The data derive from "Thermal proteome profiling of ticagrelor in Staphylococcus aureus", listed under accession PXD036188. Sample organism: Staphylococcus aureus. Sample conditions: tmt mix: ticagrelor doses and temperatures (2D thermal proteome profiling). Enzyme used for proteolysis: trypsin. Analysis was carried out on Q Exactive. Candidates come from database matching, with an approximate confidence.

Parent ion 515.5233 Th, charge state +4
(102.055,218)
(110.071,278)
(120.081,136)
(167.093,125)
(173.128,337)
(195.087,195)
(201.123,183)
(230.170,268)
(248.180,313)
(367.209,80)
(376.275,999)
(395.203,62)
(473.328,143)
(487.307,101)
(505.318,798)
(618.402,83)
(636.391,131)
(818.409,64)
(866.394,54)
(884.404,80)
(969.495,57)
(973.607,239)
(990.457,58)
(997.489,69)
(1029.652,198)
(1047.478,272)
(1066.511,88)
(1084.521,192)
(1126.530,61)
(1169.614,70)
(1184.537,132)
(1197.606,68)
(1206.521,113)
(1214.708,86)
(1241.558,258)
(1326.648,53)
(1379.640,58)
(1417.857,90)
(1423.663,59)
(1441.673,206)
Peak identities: y1 +K[+229.1629] (376.275); y2 +E (505.318); y3 +L (618.402); b3 +[+229.1629]-TVG (487.307); b9 (997.489); b10 +S (1084.521); b11 +I (1197.606); b12 +E (1326.648); b13 +D (1441.673); b10-H2O (1066.511); b13-H2O (1423.663); a9 (969.495); a11 (1169.614); internal GH-CO (167.093); internal SI-CO (173.128); internal GH (195.087); internal SI (201.123); E immonium (102.055); H immonium (110.071); tag ion (230.170)
Interpretation: [+229.1629]-TVGHGGDSGSIEDLEK[+229.1629]
Estimated confidence: very high, 99%
Elemental formula: C81[13C]8H145N21[15N]2O32
Monoisotopic mass: 2058.0635 Da
Precursor error: +0.3 ppm
Matched intensity: 63%
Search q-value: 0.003
Source protein: Putative formate dehydrogenase SAV2309 (SAV2309, Q931G2)
Position in protein: 401-416
Observed mass: 2058.064 Da